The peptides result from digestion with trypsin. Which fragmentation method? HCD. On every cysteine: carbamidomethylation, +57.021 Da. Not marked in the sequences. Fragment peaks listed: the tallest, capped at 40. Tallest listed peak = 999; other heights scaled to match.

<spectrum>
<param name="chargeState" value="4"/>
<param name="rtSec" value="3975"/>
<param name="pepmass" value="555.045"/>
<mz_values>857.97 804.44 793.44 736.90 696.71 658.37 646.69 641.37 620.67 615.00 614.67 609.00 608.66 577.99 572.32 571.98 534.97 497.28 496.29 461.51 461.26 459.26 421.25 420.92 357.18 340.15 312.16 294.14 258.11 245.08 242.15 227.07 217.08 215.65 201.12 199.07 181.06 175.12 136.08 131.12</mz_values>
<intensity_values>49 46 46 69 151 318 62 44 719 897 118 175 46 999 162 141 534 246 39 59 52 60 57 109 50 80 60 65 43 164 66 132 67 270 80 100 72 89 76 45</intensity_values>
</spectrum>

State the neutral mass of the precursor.
The value is 2216.151 Da, the product of (m/z − 1.00728) and 4.

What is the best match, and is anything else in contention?
1) EDLQELNDRLAVYIDRVR - secure, 99%

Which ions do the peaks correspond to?
y1 175.12, y3(2+) 215.65, y8(2+) 496.29, y10(3+) 420.92, y11(3+) 459.26, y12(3+) 497.28, y13(3+) 534.97, y14(3+) 577.99, y15(3+) 620.67, y16(3+) 658.37, y17(3+) 696.71, b2 245.08, y5-17 641.37, y6-17 804.44, y12-17(2+) 736.90, y13-17(2+) 793.44, y14-17(2+) 857.97, b2-18 227.07, b3-18 340.15, a2 217.08, internal-LQ 242.15, internal-QE 258.11, internal-DLQ 357.18, immonium Y 136.08

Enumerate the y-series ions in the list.
y1, y3, y8, y10, y11, y12, y13, y14, y15, y16 and y17.

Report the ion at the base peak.
What appears at m/z 577.99 is y14(3+), namely the last 14 residues (ELNDRLAVYIDRVR), charge 3+.